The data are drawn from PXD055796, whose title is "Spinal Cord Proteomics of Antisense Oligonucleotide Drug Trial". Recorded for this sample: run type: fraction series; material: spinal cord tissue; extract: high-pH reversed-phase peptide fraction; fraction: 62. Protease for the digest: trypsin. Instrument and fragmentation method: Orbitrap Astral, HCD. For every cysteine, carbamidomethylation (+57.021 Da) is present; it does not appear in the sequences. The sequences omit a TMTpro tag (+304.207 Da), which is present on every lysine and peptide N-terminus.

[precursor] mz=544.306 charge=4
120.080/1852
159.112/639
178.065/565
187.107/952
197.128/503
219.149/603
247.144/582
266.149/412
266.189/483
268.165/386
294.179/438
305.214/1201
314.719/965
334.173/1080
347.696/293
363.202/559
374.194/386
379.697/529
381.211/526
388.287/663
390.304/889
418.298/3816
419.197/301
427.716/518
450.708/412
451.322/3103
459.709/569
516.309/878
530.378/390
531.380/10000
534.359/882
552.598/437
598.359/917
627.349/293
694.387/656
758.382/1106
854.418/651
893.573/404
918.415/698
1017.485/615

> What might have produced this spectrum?
  ILPPVSVFVCCM(ox)K | 0.99

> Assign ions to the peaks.
120.08 = F immonium; 159.11 = internal VS-CO; 187.11 = internal VS; 197.13 = internal PV; 219.15 = internal VF-CO; 247.14 = internal VF; 294.18 = internal PPV; 305.21 = tag ion; 334.17 = internal SVF; 347.70 = y3-CH4SO++; 379.70 = y3++; 381.21 = internal PPVS; 390.30 = a1; 418.30 = b1; 427.72 = y4-CH4SO++; 451.32 = y1; 459.71 = y4++; 531.38 = b2; 534.36 = y2-CH4SO; 598.36 = y2; 627.35 = internal PPVSVF; 694.39 = y3-CH4SO; 758.38 = y3; 854.42 = y4-CH4SO; 893.57 = b6-H2O; 918.42 = y4; 1017.49 = y5

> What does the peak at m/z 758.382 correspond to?
m/z 758.382 corresponds to y3, i.e. the last 3 residues (CMK), charge 1+.

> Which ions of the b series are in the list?
b1 and b2.

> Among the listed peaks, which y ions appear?
y1, y2, y3, y4 and y5.